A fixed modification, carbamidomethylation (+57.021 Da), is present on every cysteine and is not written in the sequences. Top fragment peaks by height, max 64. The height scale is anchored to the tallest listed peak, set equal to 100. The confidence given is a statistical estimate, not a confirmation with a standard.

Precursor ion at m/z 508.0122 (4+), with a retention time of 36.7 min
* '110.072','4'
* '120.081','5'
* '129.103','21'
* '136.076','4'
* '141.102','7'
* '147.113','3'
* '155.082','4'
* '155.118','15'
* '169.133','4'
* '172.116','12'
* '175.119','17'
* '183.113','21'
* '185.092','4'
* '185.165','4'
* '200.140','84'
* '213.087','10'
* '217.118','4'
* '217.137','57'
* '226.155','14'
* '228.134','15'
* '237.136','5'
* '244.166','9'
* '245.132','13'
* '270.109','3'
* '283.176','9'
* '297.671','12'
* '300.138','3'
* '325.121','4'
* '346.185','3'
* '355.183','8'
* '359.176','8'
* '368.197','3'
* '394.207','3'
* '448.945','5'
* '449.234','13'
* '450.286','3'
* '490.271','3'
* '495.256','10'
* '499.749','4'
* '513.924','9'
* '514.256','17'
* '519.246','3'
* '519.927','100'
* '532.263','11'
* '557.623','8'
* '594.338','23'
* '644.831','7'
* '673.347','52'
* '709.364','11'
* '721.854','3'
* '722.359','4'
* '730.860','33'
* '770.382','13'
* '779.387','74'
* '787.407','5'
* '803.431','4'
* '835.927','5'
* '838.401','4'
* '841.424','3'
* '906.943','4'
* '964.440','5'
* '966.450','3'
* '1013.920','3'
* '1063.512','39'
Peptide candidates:
* NLMLPDGPKPQEDGSFKR (almost certain)
Monoisotopic mass: 2028.0099 Da; Error: +4.8 ppm; Matched intensity: 77%; From protein: Histone-lysine N-methyltransferase 2A (KMT2A, Q03164); Precursor neutral mass: 2028.020 Da; Order taken from the database: N1-L2, P8-K9, P10-E12, G14-S15, F16-K17
Fragment matches: 519.927 y14^3 | 200.140 a2 | 779.387 y14^2 | 217.137 int(LM-28) | 673.347 y12^2 | 1063.512 y9 | 730.860 y13^2 | 594.338 y5 | 175.119 y1 | 228.134 b2 | 226.155 int(PK) | 449.234 y12^3 | 770.382 y14-18^2 | 245.132 int(LM) | 297.671 y5^2 | 709.364 y6 | 532.263 y9^2 | 213.087 int(PD) | 495.256 int(PDGPK) | 283.176 int(GPK) | 359.176 b3 | 557.623 y15^3 | 355.183 y6^2 | 644.831 y11^2 | 120.081 imm F | 835.927 y15^2 | 185.092 int(PD-28) | 722.359 y13-18^2 iso1 | 155.082 int(GP) | 450.286 y3 | 721.854 y13-18^2 | 270.109 int(PDG)

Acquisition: The biological source of the sample is Homo sapiens. The enzyme used for digestion was trypsin. Fragmented using HCD.